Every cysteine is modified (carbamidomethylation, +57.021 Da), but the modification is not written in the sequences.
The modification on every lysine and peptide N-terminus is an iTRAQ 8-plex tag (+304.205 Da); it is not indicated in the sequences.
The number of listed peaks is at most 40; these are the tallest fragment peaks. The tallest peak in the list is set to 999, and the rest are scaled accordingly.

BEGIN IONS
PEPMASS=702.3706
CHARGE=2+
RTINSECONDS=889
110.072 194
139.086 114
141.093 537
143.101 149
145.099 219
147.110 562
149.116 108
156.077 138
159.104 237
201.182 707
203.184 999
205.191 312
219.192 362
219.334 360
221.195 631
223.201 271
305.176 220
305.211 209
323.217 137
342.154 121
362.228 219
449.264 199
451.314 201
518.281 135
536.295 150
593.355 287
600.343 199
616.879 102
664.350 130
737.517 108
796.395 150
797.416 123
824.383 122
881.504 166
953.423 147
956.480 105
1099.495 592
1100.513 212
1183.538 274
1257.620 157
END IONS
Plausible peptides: {"GSSAGCEK": "90%"}
Monoisotopic mass: 1402.7336 Da | Precursor mass error: -4.9 ppm | Matched intensity: 16% | Peptide ends: one end was not made by the enzyme
Fragment ions: 451.314 -> y1 | 797.416 -> y4 | 362.228 -> b1 | 449.264 -> b2 | 536.295 -> b3 | 664.350 -> b5 | 824.383 -> b6 | 953.423 -> b7 | 518.281 -> b3-H2O | 305.211 -> tag ion

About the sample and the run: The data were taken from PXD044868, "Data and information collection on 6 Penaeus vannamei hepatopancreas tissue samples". This one is from Penaeus vannamei. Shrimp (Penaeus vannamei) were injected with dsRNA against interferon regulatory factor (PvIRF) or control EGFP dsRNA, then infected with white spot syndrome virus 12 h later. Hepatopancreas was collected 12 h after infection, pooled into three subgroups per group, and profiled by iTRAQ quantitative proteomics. Recorded for this sample: material: hepatopancreas; treatment: white spot syndrome virus infection; time: 12 h post infection. Cleaved with trypsin. The mass spectrometer used for acquisition was Q Exactive HF.